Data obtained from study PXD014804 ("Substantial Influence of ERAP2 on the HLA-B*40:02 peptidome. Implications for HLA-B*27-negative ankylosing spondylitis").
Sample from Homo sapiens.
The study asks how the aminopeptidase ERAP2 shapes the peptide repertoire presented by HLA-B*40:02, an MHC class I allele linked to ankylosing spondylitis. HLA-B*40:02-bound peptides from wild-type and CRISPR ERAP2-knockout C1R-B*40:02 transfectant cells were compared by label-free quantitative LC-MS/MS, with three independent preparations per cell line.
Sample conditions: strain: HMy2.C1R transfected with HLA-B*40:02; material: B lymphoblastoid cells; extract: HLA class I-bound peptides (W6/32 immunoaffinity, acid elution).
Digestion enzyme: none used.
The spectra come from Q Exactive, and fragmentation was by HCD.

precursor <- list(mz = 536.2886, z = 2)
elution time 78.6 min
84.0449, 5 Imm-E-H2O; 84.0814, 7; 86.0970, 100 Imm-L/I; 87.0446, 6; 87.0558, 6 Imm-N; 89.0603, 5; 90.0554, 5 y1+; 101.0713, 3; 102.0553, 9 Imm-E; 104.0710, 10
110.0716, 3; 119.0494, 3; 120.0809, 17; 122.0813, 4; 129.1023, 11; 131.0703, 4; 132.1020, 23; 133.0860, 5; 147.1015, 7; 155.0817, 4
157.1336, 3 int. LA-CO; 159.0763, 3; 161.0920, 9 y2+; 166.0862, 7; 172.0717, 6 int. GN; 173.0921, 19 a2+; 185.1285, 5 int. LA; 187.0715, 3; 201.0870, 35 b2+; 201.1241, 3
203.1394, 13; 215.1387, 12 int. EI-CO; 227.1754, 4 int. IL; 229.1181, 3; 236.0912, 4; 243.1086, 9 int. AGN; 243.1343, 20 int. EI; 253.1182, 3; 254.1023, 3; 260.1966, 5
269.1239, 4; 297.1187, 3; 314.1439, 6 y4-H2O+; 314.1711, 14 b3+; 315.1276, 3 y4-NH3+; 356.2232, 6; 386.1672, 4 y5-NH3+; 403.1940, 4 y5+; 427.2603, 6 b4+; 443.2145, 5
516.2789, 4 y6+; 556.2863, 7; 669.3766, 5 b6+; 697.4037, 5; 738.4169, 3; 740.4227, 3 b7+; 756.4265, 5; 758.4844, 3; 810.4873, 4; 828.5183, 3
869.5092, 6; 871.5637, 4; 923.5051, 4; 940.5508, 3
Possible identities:
- AEILELAGNAA (prob. 99%)
Monoisotopic mass: 1070.5608 Da
Mass error: +1.7 ppm
Intensity explained: 57%
Cleavages seen: 8 of 10
Measured neutral mass: 1070.563 Da